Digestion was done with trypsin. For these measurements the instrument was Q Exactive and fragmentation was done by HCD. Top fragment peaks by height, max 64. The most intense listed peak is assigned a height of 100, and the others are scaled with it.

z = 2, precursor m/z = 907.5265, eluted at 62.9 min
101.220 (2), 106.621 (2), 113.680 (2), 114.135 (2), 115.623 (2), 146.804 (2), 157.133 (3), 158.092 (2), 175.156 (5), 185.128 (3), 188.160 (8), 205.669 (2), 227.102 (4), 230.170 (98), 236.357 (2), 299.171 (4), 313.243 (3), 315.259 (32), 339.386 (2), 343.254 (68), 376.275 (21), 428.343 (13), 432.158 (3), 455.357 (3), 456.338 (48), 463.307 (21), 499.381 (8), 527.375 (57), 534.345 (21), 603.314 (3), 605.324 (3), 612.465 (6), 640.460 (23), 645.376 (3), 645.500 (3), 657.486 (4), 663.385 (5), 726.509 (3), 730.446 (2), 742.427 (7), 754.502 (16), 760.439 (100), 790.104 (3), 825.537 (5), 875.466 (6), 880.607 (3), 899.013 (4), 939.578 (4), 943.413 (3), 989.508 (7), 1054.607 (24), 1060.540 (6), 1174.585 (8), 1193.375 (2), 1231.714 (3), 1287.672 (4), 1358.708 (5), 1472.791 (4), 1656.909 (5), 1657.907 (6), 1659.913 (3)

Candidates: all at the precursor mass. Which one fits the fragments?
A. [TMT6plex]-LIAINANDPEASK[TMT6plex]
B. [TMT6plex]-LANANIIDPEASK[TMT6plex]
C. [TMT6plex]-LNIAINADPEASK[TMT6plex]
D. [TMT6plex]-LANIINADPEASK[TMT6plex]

A, i.e. [TMT6plex]-LIAINANDPEASK[TMT6plex]. The number of matched b and y ions is 19 for A, 9 for B, 11 for C and 11 for D.

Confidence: 99%
Peak identities: 157.13 [int IA-CO]; 185.13 [int IA]; 227.10 [int PE]; 230.17 [cleaved tag]; 299.17 [int AIN]; 315.26 [a1]; 343.25 [b1]; 376.28 [y1]; 428.34 [a2]; 456.34 [b2]; 463.31 [y2]; 499.38 [a3]; 527.38 [b3]; 534.35 [y3]; 612.47 [a4]; 640.46 [b4]; 645.38 [y4-H2O]; 663.39 [y4]; 726.51 [a5]; 742.43 [y5-H2O]; 754.50 [b5]; 760.44 [y5]; 825.54 [b6]; 875.47 [y6]; 899.01 [p-NH3^2]; 939.58 [b7]; 989.51 [y7]; 1054.61 [b8]; 1060.54 [y8]; 1174.59 [y9]; 1287.67 [y10]; 1358.71 [y11]